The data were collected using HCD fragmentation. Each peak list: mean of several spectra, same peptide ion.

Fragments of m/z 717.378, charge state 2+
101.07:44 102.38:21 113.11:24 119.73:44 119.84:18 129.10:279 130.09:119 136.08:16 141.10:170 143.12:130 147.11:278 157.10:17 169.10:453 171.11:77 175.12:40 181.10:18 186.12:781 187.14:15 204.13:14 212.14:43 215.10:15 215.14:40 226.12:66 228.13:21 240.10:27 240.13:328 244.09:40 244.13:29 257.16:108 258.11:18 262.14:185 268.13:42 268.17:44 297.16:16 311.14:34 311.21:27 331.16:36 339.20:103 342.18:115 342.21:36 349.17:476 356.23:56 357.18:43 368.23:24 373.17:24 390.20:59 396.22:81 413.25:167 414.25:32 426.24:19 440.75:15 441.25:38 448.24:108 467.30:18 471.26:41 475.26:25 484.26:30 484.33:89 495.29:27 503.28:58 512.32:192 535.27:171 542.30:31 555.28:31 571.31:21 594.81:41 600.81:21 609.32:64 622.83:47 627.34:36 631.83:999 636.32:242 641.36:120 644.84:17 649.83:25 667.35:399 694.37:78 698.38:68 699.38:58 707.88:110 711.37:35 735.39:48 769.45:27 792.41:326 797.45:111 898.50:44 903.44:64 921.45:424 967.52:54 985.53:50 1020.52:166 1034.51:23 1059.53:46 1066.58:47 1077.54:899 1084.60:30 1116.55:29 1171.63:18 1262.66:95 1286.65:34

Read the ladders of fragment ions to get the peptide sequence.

The precursor ion (m/z 717.378, charge 2+) has a neutral mass of 1432.741 Da.

Start at 19.018 (water plus a proton) and follow the y series from the C-terminus:
y1 147.11: +128.09 = K
y2 262.14: +115.03 = D
y3 349.17: +87.03 = S
y4 448.24: +99.07 = V
y5 535.27: +87.03 = S
y6 636.32: +101.05 = T
y7 735.39: +99.07 = V
y8 792.41: +57.02 = G
y9 921.45: +129.04 = E
y10 1020.52: +99.07 = V
y11 1077.54: +57.02 = G
Whole peptide (MH+) minus the last y ion: 356.21 = a gap, left open

That gives [356.21 Da]GVEGVTSVSDK; these steps do not settle the rest.

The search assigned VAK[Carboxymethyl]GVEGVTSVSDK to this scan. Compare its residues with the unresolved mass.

356.21: VAK[Carboxymethyl], 356.206 by calculation
Total: 1432.741 Da calculated, 1432.741 Da from the precursor.

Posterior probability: 99%
Interpreted peaks: 147.11 y1; 262.14 y2; 349.17 y3; 448.24 y4; 535.27 y5; 636.32 y6; 735.39 y7; 792.41 y8; 921.45 y9; 1020.52 y10; 1077.54 y11; 171.11 b2; 129.10 y1-H2O; 130.09 y1-NH3; 244.13 y2-H2O; 331.16 y3-H2O; 903.44 y9-H2O; 1059.53 y11-H2O; 339.20 b3-H2O; 396.22 b4-H2O; 495.29 b5-H2O; 143.12 a2